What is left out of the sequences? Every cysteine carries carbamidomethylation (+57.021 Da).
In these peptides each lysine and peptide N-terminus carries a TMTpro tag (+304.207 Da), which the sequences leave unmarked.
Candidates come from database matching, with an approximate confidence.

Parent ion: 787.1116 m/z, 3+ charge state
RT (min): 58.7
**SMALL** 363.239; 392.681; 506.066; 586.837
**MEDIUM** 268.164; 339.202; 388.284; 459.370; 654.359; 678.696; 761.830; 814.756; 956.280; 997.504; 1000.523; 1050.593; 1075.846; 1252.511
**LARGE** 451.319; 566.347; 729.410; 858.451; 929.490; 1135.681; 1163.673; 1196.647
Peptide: FAREEIIPVAAEYDK (prob. 99%)
Theoretical neutral mass: 2358.3080 Da
Precursor mass error: +2.1 ppm
Intensity explained: 75%
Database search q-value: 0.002
Organism: Homo sapiens
Neutral mass: 2358.313 Da
Residues the ladder does not order: F1-I6, P8-V9
Identified fragments: 268.164 int. PVA, 339.202 int. PVAA, 451.319 y1, 566.347 y2, 729.410 y3, 858.451 y4, 929.490 y5, 1000.523 y6, 1050.593 b6, 1135.681 a7, 1163.673 b7, 1196.647 y8

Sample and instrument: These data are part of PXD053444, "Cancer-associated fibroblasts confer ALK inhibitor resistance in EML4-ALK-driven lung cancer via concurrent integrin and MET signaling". The biological source of the sample is Homo sapiens. Experimental condition: run type: fraction series; extract: whole proteome (no phospho-enrichment); tmt channels: vehicle (DMSO) or ALK inhibitor (AL1), monoculture or coculture with fibroblasts, 4 replicates each; fraction: 13. Proteins were digested with trypsin. The spectra were recorded on Q Exactive.